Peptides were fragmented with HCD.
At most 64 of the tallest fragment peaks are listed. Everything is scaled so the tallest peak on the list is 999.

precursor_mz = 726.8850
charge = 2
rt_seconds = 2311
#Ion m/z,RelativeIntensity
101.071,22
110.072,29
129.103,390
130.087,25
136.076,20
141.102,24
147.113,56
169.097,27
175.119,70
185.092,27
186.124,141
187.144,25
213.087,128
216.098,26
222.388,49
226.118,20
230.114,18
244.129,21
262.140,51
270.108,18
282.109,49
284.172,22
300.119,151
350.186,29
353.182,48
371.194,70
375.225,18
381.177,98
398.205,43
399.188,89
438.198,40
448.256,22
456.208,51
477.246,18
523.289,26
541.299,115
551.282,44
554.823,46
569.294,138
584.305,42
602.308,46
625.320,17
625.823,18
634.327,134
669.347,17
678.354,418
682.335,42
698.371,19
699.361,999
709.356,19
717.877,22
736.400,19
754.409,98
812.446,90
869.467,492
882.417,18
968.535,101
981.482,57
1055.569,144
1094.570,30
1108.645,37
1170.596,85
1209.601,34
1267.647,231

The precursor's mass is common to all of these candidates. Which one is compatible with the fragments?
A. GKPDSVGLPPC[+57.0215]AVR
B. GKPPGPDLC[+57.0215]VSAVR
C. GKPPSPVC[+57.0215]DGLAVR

A, peptide GKPDSVGLPPC[+57.0215]AVR.

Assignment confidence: firm, 99%
Fragment ions:
* 169.097 = b2-NH3
* 175.119 = y1
* 185.092 = int(PD-CO)
* 186.124 = b2
* 213.087 = int(PD)
* 226.118 = int(SVG-H2O)
* 244.129 = int(SVG)
* 282.109 = int(PDS-H2O)
* 300.119 = int(PDS)
* 381.177 = b4-NH3
* 398.205 = b4
* 399.188 = int(PDSV)
* 456.208 = int(PDSVG)
* 569.294 = int(PDSVGL)
* 584.305 = b6
* 602.308 = y5
* 625.320 = y12-H2O++
* 625.823 = y12-H2O++ iso1
* 634.327 = y12++
* 682.335 = y6-NH3
* 698.371 = y13++
* 699.361 = y6
* 717.877 = p-H2O++
* 736.400 = b8-H2O
* 754.409 = b8
* 812.446 = y7
* 869.467 = y8
* 968.535 = y9
* 1055.569 = y10
* 1170.596 = y11
* 1267.647 = y12